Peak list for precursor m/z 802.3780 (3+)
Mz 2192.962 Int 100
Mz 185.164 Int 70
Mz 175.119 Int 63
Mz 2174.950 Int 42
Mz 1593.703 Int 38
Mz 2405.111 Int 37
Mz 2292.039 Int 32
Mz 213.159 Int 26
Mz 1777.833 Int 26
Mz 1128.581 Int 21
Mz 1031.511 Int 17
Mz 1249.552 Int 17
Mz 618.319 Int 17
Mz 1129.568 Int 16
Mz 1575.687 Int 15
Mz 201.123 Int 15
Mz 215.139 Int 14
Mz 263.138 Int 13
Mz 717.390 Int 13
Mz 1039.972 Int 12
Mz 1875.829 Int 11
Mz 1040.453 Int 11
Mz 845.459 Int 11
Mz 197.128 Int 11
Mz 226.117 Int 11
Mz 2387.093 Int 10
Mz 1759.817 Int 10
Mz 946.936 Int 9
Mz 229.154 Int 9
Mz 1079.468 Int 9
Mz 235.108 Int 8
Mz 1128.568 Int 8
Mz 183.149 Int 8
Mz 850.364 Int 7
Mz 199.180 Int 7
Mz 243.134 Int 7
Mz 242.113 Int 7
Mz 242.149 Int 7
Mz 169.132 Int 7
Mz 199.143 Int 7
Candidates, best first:
  IVNGEDAIPGSWPWQVSLQDR with a calcium ion in place of two protons (+37.947 Da); the site is not settled (90%)
From protein: Chymotrypsinogen B (Ctrb1, Q9CR35); Species: Mus musculus
Assigned peaks:
mz,ion
2192.962,y_19
185.164,a_2
175.119,y_1
2174.950,y_19-H2O
2405.111,precursor
2292.039,y_20
213.159,b_2
1128.581,y_9
1031.511,y_8
618.319,y_5
201.123,int SL
717.390,y_6
1039.972,y_18++
1875.829,y_16-NH3
845.459,y_7
946.936,y_16++
850.364,b_8
242.113,int PGS
242.149,int LQ

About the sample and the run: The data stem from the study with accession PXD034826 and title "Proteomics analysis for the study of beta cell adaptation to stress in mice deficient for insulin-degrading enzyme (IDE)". The sample analysed here came from Mus musculus. Sample conditions: strain: NOD; material: pancreatic islets. The proteins underwent trypsin digestion. Spectra were acquired on timsTOF. Peaks come from MaxQuant's processed lists, in which most multiply charged fragments are given as 1+.